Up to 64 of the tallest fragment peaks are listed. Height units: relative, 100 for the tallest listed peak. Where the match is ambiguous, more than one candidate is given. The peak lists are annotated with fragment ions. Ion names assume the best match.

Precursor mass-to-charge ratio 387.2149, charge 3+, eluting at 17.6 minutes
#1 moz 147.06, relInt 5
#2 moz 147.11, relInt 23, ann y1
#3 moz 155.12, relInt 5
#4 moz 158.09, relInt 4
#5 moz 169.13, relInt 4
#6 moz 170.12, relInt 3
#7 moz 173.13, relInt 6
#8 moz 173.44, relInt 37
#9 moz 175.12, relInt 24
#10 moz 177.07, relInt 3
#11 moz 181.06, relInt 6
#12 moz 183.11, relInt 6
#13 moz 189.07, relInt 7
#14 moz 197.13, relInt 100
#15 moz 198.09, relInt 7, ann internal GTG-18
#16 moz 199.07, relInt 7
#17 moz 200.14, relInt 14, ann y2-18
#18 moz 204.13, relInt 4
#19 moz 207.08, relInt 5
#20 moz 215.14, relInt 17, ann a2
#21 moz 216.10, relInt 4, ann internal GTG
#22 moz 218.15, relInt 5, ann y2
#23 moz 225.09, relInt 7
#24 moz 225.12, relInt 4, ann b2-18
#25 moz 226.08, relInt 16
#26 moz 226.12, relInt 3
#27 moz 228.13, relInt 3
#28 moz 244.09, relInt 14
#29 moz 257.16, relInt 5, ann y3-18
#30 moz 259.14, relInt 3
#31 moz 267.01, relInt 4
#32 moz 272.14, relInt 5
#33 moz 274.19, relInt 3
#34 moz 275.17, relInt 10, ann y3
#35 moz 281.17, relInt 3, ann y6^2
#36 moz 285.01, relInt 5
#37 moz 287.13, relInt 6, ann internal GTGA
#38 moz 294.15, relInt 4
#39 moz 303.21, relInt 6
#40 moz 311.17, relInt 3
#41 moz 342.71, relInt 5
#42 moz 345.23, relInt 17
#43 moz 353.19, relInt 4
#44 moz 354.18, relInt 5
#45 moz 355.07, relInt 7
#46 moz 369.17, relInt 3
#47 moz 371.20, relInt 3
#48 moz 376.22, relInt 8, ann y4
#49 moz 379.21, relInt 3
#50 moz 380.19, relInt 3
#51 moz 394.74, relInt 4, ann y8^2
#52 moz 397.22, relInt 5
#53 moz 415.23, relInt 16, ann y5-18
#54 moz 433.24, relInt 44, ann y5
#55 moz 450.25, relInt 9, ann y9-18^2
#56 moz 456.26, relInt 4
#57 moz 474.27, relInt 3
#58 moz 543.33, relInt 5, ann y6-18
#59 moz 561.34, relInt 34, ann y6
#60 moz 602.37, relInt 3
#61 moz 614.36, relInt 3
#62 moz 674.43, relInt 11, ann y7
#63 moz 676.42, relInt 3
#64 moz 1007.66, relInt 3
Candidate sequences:
- EIENIKGTGAK | very strong
Theoretical neutral mass: 1158.6245 Da; Error: -1.4 ppm; Intensity explained: 38%; Backbone bonds with an ion: 8 of 10; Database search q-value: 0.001; From protein: Carbamoyl phosphate synthase small chain (carA1, Q181J3); Organism: Clostridioides difficile; Precursor neutral mass: 1158.623 Da

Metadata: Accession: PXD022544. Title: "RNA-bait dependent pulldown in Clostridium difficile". The sample comes from Clostridioides difficile 630. Sample details: strain: 630; material: cell lysate; extract: RNA-bait pull-down eluate (streptavidin beads). Peptides were produced with trypsin as the protease. Precursors were fragmented using HCD; instrument: Orbitrap Fusion.